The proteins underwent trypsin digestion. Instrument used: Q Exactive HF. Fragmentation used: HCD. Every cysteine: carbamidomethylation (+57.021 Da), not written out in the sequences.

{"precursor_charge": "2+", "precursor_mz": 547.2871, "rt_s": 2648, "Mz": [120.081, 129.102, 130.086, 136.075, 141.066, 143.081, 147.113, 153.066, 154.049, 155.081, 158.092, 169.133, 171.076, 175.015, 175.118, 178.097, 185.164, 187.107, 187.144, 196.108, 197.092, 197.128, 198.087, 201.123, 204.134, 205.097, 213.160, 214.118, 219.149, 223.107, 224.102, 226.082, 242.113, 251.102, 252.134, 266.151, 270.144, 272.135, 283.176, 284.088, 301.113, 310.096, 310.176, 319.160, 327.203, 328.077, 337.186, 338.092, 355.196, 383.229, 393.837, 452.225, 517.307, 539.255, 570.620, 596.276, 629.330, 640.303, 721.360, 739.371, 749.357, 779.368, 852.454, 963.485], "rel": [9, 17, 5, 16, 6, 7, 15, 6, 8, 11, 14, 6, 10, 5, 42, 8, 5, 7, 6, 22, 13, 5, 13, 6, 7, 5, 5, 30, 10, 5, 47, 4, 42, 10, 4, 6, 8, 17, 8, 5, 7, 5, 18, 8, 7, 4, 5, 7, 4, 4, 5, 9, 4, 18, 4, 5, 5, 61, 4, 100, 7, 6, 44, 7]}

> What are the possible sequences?
#1 [+26.0157]-NTIVTSYNR	high

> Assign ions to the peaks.
imm(Y) 136.08, b1 141.07, y1-NH3 158.09, y1 175.12, internal IV-CO 185.16, internal VT 201.12, internal IV 213.16, a2 214.12, internal SY-CO 223.11, b2-H2O 224.10, b2 242.11, internal SY 251.10, y2-NH3 272.14, a3 327.20, b3-H2O 337.19, b3 355.20, y3 452.23, y4 539.26, y5 640.30, y6-H2O 721.36, y6 739.37, y7 852.45